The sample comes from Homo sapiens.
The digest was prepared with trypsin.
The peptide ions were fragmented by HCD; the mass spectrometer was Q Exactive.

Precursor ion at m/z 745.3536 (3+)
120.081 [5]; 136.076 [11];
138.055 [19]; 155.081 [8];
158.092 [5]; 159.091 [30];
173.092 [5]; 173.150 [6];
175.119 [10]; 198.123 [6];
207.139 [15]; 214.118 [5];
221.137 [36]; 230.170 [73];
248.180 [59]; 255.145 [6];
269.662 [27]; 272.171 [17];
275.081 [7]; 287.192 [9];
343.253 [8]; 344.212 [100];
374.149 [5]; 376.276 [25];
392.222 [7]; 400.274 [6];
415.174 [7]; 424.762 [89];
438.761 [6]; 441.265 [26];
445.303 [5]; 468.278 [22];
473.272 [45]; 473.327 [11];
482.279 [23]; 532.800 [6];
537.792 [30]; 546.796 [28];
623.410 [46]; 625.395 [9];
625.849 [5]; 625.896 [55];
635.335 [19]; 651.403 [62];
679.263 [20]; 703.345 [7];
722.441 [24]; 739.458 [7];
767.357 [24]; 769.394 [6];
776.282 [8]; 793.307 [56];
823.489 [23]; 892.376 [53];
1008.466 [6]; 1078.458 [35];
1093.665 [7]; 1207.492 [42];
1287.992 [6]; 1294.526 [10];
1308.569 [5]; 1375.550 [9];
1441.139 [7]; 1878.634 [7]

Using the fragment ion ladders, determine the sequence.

The precursor's neutral mass is 2233.039 Da, given m/z 745.3536 and charge 3+.

y series, read from the C-terminus, beginning at water plus a proton (19.018):
y1 175.119: +156.101 = R
y2 272.171: +97.052 = P
y ion 679.263: +407.092 = a stretch that the mass alone does not identify
y ion 793.307: +114.044 = N
y ion 892.376: +99.069 = V
y ion 1078.458: +186.082 = W
y ion 1207.492: +129.034 = E
y ion 1294.526: +87.034 = S
Interval from the last y ion to the full peptide (MH+): 939.52 = a stretch that the mass alone does not identify

The b series goes from the N-terminus, and its starting value is a proton (1.007):
b1 287.192: +286.185 = G with the terminal +229.16
b2 344.212: +57.020 = G
b3 441.265: +97.053 = P
b5 651.403: +210.138 = possibly L/I + P
b6 722.441: +71.038 = A

Given the precursor mass, the b ion at 722.441 and the y ion at 1294.526 break bonds that are 218.09 apart: possibly A + F, or A + M(+15.99), or M + S

These steps get as far as [TMT6plex]-GGP(210.138 Da)A(218.09 Da)SEWVN(407.092 Da)PR, leaving the gaps open.

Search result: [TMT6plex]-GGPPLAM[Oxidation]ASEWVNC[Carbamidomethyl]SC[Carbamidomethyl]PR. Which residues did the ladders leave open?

PL weighs 210.137, for the gap of 210.138.
M[Oxidation]A weighs 218.073, for the gap of 218.09.
C[Carbamidomethyl]SC[Carbamidomethyl] weighs 407.093, for the gap of 407.092.
Peptide mass: 2233.028 Da (calculated).

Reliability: high
Annotated peaks: y1 at 175.12 | y2 at 272.17 | y5 at 679.26 | y6 at 793.31 | y7 at 892.38 | y8 at 1078.46 | y9 at 1207.49 | y10 at 1294.53 | b1 at 287.19 | b2 at 344.21 | b3 at 441.27 | b5 at 651.40 | b6 at 722.44 | y1-NH3 at 158.09 | y2-NH3 at 255.15 | y3-NH3 at 415.17 | y6-NH3 at 776.28 | a5 at 623.41 | int. VNC[Carbamidomethyl] at 374.15 | Imm-W at 159.09 | intact tag at 230.17